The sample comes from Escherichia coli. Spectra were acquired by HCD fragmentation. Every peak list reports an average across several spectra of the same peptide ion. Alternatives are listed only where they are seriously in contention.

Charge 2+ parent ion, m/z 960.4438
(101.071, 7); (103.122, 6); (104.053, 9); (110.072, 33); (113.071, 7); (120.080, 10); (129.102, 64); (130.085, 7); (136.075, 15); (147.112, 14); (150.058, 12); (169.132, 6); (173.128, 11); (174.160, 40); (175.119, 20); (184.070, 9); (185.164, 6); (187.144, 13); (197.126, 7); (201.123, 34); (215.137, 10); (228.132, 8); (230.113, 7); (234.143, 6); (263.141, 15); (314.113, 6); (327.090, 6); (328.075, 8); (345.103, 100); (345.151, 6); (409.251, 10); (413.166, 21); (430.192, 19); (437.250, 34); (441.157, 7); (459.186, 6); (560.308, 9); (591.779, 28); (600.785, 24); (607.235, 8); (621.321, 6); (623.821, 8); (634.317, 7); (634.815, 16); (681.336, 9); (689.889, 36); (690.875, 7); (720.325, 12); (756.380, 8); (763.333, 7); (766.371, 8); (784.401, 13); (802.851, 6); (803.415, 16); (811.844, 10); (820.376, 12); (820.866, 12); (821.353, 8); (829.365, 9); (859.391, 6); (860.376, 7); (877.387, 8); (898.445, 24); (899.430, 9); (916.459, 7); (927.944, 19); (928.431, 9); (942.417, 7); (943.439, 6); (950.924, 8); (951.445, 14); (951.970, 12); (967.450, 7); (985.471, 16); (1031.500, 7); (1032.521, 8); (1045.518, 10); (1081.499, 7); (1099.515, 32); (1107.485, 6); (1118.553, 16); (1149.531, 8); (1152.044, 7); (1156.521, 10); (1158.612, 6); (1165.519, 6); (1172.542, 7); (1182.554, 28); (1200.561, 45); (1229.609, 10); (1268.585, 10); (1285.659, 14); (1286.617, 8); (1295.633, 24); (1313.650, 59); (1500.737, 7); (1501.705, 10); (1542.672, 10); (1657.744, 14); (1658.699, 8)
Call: SIVHPSYNSNTLNN(deam)DIM
Probability: 0.75
Also possible: SIVHPSYNSNTLN(deam)NDIM, probability 0.25
Ion assignments, taking the likeliest candidate: imm M 104.053, imm H 110.072, imm Y 136.075, y1 150.058, a2 173.128, internal-TL-28 187.144, internal-TL-18 197.126, b2 201.123, internal-TL 215.137, internal-LN 228.132, y2 263.141, internal-NN(deam)D 345.103, a4 409.251, b4 437.250, b11-18(2+) 591.779, b11(2+) 600.785, y5 607.235, b6 621.321, y6 720.325, b14-17(2+) 763.333, b7-18 766.371, b7 784.401, b15-18(2+) 820.376, b15-17(2+) 820.866, y7 821.353, b15(2+) 829.365, y15(2+) 860.376, b16-17(2+) 877.387, b8 898.445, precursor-18(2+) 951.445, b9-18 967.450, b9 985.471, b10-18 1081.499, b10 1099.515, b11-18 1182.554, b11 1200.561, a12 1285.659, b12-18 1295.633, b12 1313.650, b15 1657.744